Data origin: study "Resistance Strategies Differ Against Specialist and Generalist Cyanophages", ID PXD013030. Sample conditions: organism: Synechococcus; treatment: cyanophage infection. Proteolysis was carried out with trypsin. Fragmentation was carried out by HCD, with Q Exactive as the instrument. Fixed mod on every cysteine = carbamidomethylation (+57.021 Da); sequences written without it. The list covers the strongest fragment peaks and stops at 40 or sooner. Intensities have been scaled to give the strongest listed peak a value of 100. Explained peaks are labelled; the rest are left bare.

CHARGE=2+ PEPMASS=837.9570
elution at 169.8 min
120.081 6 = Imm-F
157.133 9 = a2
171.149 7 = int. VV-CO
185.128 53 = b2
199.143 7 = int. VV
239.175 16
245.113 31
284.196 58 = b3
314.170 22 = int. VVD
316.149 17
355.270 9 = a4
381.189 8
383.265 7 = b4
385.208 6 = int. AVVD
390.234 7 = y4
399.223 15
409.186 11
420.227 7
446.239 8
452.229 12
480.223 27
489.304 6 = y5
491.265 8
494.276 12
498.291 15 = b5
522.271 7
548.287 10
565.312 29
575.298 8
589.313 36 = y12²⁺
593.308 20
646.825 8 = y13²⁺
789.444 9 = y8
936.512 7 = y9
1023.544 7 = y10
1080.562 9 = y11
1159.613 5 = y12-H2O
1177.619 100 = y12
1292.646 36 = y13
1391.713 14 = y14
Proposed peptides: {"LAVVDPGSFSNVVATAK": "99%"}
Elemental formula: C75H123N19O24 | Error: +0.4 ppm | Intensity explained: 65% | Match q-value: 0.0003 | Specificity: one end was not made by the enzyme